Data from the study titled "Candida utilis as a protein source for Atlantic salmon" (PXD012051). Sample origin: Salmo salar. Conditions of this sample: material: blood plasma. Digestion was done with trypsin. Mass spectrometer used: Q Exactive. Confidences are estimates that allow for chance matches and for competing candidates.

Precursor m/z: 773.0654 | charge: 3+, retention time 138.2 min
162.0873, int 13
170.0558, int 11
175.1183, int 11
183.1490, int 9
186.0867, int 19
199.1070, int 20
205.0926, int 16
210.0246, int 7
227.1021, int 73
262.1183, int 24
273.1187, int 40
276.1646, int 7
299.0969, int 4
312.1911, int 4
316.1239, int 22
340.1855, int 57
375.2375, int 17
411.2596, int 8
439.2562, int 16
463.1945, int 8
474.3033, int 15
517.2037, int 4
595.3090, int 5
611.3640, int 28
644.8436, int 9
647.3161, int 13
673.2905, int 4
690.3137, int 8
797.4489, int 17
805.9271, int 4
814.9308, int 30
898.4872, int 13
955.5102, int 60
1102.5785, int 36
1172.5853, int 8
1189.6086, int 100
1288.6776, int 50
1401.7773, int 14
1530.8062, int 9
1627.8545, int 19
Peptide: [+43.0058]-SGQFNLPEIVSFGTWHVVTR
Confidence in the match: 0.85
PTMs: carbamylation on the N-terminus
Chemical formula: C106H157N29O30
Calculated monoisotopic mass: 2316.1651 Da
Matched intensity: 83%
Bonds covered: 16 of 19
Fragment annotation: 170.0558 -> b2-H2O | 175.1183 -> y1 | 186.0867 -> GQ internal | 199.1070 -> PE-CO internal | 227.1021 -> PE internal | 262.1183 -> FN internal | 276.1646 -> y2 | 299.0969 -> b3-NH3 | 316.1239 -> b3 | 340.1855 -> LPE internal | 375.2375 -> y3 | 439.2562 -> PEIV internal | 463.1945 -> b4 | 474.3033 -> y4 | 595.3090 -> y10²⁺ | 611.3640 -> y5 | 644.8436 -> y11²⁺ | 673.2905 -> b6-NH3 | 690.3137 -> b6 | 797.4489 -> y6 | 805.9271 -> y14-NH3²⁺ | 898.4872 -> y7 | 955.5102 -> y8 | 1102.5785 -> y9 | 1172.5853 -> y10-NH3 | 1189.6086 -> y10 | 1288.6776 -> y11 | 1401.7773 -> y12 | 1530.8062 -> y13 | 1627.8545 -> y14